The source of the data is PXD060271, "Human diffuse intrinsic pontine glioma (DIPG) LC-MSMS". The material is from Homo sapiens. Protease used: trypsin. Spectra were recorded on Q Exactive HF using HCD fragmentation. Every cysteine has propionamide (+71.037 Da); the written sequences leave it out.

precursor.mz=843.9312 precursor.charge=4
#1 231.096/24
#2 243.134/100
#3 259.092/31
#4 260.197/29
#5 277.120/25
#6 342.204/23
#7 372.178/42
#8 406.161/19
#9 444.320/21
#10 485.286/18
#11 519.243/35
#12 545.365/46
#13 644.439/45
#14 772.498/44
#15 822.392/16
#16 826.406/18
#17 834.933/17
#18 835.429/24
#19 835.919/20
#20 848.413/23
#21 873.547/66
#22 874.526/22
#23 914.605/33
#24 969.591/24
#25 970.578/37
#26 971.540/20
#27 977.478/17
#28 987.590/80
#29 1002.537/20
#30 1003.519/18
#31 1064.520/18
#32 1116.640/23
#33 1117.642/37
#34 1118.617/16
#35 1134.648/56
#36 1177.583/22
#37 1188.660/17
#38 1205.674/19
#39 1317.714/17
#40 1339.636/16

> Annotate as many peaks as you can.
m/z 231.096: internal TE
m/z 243.134: b2
m/z 259.092: internal EE
m/z 260.197: y2
m/z 277.120: internal EF
m/z 372.178: b3
m/z 406.161: internal EEF
m/z 444.320: y4
m/z 485.286: y9-H2O++
m/z 519.243: b4
m/z 545.365: y5
m/z 644.439: y6
m/z 772.498: y7
m/z 848.413: b14++
m/z 873.547: y8
m/z 969.591: y9-H2O
m/z 987.590: y9
m/z 1116.640: y10-H2O
m/z 1117.642: y10-NH3
m/z 1134.648: y10
m/z 1188.660: y11-NH3
m/z 1205.674: y11
m/z 1317.714: y12-NH3
m/z 1339.636: b11

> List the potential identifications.
IEEFLSSFEEKIENLTEEAFNTQVTALIK (almost certain, 99%)